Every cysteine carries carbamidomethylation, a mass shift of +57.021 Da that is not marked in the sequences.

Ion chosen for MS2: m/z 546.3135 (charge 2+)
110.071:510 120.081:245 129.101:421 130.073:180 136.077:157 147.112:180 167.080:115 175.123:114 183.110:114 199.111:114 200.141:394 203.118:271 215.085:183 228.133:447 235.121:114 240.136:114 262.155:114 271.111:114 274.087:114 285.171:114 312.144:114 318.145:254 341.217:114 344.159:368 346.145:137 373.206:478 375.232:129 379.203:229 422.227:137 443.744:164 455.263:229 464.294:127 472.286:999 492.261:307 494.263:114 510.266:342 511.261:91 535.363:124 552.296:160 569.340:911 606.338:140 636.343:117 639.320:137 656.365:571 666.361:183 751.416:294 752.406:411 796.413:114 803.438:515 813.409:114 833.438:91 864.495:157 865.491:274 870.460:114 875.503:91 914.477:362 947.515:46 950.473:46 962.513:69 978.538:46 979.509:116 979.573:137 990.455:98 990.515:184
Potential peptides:
1) INILQHPEK - high, 99%
Modifications: none
Monoisotopic mass: 1090.6135 Da
Cleavages seen: 6 of 8
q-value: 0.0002
Order not fixed by the main ion series: L4-Q5, P7-E8
Peak labels:
immonium H	110.071
y1-H2O	129.101
y1	147.112
a2	200.141
b2	228.133
b3	341.217
y3	373.206
y4-H2O	492.261
y4	510.266
y6	751.416
y7	864.495
y8	978.538

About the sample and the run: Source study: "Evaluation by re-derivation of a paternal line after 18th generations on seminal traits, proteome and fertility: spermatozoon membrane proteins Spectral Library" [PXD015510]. The sample material stems from Oryctolagus cuniculus cuniculus. The protease used was trypsin. Instrument: TripleTOF 5600.